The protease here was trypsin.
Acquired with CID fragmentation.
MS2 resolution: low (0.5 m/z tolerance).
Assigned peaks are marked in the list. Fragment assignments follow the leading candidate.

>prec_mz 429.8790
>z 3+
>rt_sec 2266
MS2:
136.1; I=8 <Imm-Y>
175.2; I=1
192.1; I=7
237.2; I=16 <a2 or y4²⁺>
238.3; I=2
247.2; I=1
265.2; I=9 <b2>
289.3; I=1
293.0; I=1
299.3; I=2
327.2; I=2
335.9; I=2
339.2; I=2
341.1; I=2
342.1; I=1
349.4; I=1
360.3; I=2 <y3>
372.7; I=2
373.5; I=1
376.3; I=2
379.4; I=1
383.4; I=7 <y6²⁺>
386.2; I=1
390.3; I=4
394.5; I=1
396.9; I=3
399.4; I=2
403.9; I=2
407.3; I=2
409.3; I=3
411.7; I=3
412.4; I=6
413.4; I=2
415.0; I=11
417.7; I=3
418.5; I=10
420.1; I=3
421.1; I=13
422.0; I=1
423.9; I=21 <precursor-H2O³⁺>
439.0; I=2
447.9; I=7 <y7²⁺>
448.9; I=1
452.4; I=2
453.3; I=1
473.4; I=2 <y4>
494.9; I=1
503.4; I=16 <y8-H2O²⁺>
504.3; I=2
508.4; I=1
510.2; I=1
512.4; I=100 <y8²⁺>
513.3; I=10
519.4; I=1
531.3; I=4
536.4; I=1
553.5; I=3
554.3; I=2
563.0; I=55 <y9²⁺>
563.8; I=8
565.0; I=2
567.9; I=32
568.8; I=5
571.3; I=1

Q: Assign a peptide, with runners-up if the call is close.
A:
- YTEEYELGRK (99%)

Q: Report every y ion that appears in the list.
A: y3, y4, y6, y7, y8 and y9.

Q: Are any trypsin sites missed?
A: 1 skipped, after R9.

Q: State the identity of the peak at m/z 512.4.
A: m/z 512.4 is due to y8²⁺, that is, the last 8 residues (EEYELGRK), charge 2+.

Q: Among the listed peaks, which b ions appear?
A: b2.